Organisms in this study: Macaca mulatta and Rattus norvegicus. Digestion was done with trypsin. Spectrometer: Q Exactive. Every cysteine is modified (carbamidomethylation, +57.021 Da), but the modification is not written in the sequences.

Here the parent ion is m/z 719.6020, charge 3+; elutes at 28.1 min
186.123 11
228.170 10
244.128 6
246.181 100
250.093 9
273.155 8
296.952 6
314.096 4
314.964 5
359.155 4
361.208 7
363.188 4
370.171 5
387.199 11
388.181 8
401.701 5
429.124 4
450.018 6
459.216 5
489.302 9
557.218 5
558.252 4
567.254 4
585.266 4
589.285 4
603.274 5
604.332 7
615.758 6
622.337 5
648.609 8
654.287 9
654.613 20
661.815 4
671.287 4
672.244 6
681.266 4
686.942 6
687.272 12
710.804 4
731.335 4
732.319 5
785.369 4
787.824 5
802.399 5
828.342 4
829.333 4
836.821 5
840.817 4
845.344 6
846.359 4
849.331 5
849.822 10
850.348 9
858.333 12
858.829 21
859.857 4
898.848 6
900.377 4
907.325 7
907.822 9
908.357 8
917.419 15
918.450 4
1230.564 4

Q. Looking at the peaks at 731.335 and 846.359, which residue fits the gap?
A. Spacing 115.024 -> aspartate (D), residue mass 115.027.

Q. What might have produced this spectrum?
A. SGKNSQEDS[Phospho]EDS[Phospho]EDKDVK (95%)

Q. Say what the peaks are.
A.
m/z 186.123: internal-GK
m/z 228.170: y(2)-H2O
m/z 244.128: internal-DK
m/z 246.181: y(2)
m/z 273.155: b(3)
m/z 359.155: internal-DKD
m/z 361.208: y(3)
m/z 370.171: b(4)-NH3
m/z 387.199: b(4)
m/z 401.701: y(7)-H3PO4++
m/z 459.216: y(8)-H3PO4++
m/z 489.302: y(4)
m/z 585.266: b(6)-NH3
m/z 604.332: y(5)
m/z 686.942: parent-H3PO4+++
m/z 687.272: parent-H3PO4+++ iso1
m/z 731.335: b(7)
m/z 802.399: y(7)-H3PO4
m/z 828.342: b(8)-H2O
m/z 829.333: b(8)-NH3
m/z 836.821: y(14)-H3PO4++
m/z 846.359: b(8)
m/z 849.822: b(15)-H3PO4++
m/z 900.377: y(7)
m/z 907.325: b(16)-H3PO4++
m/z 907.822: b(16)-H3PO4++ iso1
m/z 917.419: y(8)-H3PO4

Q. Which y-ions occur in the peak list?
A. y2, y3, y4, y5 and y7.

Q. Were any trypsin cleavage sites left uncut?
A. The peptide has 2, after K3 and K15.